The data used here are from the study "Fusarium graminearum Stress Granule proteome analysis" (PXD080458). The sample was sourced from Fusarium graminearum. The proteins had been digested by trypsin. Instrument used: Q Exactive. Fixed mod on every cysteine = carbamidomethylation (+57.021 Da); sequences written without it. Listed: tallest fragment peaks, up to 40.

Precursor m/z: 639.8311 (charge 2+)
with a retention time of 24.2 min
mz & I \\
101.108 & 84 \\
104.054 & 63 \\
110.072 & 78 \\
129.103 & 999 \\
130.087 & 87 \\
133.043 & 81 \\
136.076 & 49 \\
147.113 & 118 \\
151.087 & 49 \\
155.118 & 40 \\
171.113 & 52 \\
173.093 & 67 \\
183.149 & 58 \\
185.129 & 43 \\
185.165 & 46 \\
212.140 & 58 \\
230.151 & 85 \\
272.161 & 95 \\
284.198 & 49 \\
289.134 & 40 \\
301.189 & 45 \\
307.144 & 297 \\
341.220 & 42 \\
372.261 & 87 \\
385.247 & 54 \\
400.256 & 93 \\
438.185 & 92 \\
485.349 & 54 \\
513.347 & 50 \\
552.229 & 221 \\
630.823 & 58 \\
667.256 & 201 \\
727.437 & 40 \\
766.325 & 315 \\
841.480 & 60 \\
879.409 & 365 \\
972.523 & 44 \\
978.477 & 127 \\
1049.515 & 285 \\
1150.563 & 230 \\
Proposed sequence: KTAVIVDNMCK
Match confidence: 99%
PTMs: only the fixed ones
Chemical formula: C53H95N15O17S2
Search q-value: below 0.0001
Protein's organism: Gibberella zeae
Residues whose order the peaks leave open: none
Fragment ions: {"y1": 147.113, "y2": 307.144, "y3": 438.185, "y4": 552.229, "y5": 667.256, "y6": 766.325, "y7": 879.409, "y8": 978.477, "y9": 1049.515, "y10": 1150.563, "b2": 230.151, "b3": 301.189, "b4": 400.256, "b7": 727.437, "b8": 841.480, "b9": 972.523, "y1-H2O": 129.103, "y1-NH3": 130.087, "y2-H2O": 289.134, "b2-H2O": 212.140, "a1": 101.108, "a4": 372.261, "precursor-H2O^2": 630.823, "internal-AV": 171.113, "internal-TA": 173.093, "internal-TAV": 272.161, "internal-AVI": 284.198, "internal-TAVI": 385.247, "imm M": 104.054, "imm C(cam)": 133.043}